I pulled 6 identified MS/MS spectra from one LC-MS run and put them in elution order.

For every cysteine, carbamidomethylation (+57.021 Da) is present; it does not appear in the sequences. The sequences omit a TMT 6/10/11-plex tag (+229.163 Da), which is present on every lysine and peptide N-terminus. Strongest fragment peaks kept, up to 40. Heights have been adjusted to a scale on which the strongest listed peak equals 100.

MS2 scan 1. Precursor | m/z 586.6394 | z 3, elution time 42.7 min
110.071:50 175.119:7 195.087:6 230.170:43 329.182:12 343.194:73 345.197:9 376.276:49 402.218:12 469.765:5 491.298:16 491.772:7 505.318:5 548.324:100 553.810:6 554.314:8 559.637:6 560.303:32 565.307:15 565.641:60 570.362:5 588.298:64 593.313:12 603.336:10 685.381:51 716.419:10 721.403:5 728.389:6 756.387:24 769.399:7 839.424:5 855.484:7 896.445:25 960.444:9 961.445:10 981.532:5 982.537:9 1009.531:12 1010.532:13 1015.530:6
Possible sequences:
* DGWPAM[+15.9949]GIHGDK [high]
PTMs: oxidation on M6 | Monoisotopic mass: 1756.8972 Da | Explained intensity: 77% | Measured neutral mass: 1756.896 Da
What each peak is: y3+ (548.324); y4++ (343.194); b3+ (588.298); y4+ (685.381); H immonium (110.071); y1+ (376.276); tag ion (230.170); a3+ (560.303); b7-CH4SO+ (896.445); b5+ (756.387); y2+ (491.298); parent-CH4SO+++ (565.307); b8-CH4SO+ isotope (1010.532); b2+ (402.218); b8-CH4SO+ (1009.531); b7+ isotope (961.445); b1+ (345.197); b7+ (960.444); y6+ (855.484); a5+ (728.389); int HG (195.087); b6-CH4SO+ (839.424)

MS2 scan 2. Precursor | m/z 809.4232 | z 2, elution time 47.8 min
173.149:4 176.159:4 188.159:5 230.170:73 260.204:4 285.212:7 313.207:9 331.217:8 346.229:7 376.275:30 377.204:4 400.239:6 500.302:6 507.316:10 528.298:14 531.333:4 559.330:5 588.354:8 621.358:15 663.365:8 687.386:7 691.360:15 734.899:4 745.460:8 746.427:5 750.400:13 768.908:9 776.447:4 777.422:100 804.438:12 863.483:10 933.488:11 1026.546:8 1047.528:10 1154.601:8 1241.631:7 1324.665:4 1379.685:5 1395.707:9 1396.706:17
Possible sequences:
* M[+15.9949]SQYLENMK [high]
PTMs: oxidation on M1 | Monoisotopic mass: 1616.8308 Da | Explained intensity: 69% | Measured neutral mass: 1616.832 Da
What each peak is: parent-CH4SO++ (777.422); tag ion (230.170); y1+ (376.275); y3+ (621.358); b4-CH4SO+ (691.360); b3-CH4SO+ (528.298); y4+ (750.400); b5-CH4SO+ (804.438); b6-CH4SO+ (933.488); y5+ (863.483); b7-CH4SO+ (1047.528); y2+ (507.316); y6+ (1026.546); y7+ (1154.601); y8+ (1241.631); b2-CH4SO+ (400.239); b1+ (377.204)

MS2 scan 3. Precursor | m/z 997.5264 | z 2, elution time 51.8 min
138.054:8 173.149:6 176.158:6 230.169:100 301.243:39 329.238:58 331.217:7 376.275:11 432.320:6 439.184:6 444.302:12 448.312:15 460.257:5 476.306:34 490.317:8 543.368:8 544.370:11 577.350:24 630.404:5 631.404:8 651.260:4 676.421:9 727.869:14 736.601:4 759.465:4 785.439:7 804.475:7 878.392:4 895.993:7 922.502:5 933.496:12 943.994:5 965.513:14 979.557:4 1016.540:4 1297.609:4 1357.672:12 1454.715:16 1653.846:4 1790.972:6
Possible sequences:
* VFPPDEM[+15.9949]EQVSNK [fairly high]
PTMs: oxidation on M7 | Monoisotopic mass: 1993.0232 Da | Explained intensity: 66% | Measured neutral mass: 1993.038 Da
What each peak is: tag ion (230.169); b1+ (329.238); a1+ (301.243); b2+ (476.306); y3+ (577.350); a2+ (448.312); parent-CH4SO++ (965.513); y10-CH4SO+ (1357.672); y1+ (376.275); y4+ (676.421); y2+ (490.317); b5+ (785.439); y5+ (804.475); int PPDE (439.184)

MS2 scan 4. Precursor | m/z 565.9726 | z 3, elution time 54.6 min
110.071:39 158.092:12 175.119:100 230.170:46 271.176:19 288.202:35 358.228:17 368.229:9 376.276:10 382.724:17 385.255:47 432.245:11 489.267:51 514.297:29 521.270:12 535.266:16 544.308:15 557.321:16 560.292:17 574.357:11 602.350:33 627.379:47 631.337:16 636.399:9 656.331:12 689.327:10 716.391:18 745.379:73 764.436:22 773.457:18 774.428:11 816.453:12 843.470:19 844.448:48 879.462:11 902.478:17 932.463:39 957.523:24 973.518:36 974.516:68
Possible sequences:
* MAGINTDHLEPLR [high]
PTMs: only the fixed ones | Monoisotopic mass: 1694.8977 Da | Explained intensity: 60% | Measured neutral mass: 1694.896 Da
What each peak is: y1+ (175.119); b3+ (489.267); y5+ (627.379); y3+ (385.255); tag ion (230.170); b7+ (932.463); H immonium (110.071); y2+ (288.202); b4+ (602.350); y4+ (514.297); y6+ (764.436); y2-NH3+ (271.176); b5+ (716.391); y6++ (382.724); parent-NH3+++ (560.292); b8++ (535.266); b10++ (656.331); y1-NH3+ (158.092); y7+ (879.462); a4+ (574.357); b2+ (432.245); y3-NH3+ (368.229)

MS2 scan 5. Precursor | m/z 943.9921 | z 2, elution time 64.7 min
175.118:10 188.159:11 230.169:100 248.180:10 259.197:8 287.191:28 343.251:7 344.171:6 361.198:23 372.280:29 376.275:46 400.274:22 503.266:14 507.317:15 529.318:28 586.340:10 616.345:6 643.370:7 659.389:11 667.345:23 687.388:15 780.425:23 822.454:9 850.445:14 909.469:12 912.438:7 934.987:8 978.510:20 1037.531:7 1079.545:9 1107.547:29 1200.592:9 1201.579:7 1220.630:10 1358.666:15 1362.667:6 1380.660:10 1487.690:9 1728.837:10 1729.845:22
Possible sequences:
* GIEGTYQELCMK [high]
PTMs: only the fixed ones | Monoisotopic mass: 1885.9684 Da | Explained intensity: 78% | Measured neutral mass: 1885.970 Da
What each peak is: tag ion (230.169); y1+ (376.275); a2+ (372.280); b8+ (1107.547); b1+ (287.191); b3+ (529.318); y4+ (780.425); y3+ (667.345); b2+ (400.274); b7+ (978.510); y9+ (1358.666); y2+ (507.317); b5+ (687.388); b6+ (850.445); y5+ (909.469); a5+ (659.389); b4+ (586.340); b9+ (1220.630); b10+ (1380.660); y7+ (1200.592); y10+ (1487.690); a6+ (822.454); parent-H2O++ (934.987); a1+ (259.197); y6+ (1037.531); b10-H2O+ (1362.667)

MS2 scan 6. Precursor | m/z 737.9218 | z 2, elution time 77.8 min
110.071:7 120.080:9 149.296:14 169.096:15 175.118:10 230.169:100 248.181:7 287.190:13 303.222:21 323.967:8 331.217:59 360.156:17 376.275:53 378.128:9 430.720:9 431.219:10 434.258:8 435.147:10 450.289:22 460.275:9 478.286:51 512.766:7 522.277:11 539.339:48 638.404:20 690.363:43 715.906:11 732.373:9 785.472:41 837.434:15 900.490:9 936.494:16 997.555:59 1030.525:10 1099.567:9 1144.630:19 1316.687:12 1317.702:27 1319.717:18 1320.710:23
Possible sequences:
* TFPDFVYK [high]
PTMs: only the fixed ones | Monoisotopic mass: 1473.8273 Da | Explained intensity: 72% | Measured neutral mass: 1473.829 Da
What each peak is: tag ion (230.169); y6+ (997.555); b1+ (331.217); y1+ (376.275); b2+ (478.286); y2+ (539.339); b4+ (690.363); y4+ (785.472); a2+ (450.289); a1+ (303.222); y3+ (638.404); y7+ (1144.630); int FPD (360.156); b6+ (936.494); b5+ (837.434); b2-H2O+ (460.275); y5+ (900.490); b7+ (1099.567); F immonium (120.080)

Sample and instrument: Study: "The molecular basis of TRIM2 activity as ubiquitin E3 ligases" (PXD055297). Species in the dataset: Homo sapiens and Mus musculus. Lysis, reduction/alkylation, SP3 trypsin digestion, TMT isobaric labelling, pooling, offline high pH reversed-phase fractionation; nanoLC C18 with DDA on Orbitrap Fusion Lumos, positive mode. Recorded for this sample: method: TMT isobaric labelling, high pH reversed-phase fractionation, nanoLC-MS/MS DDA; fraction: fraction 11. Enzyme: trypsin. Fragmented using HCD.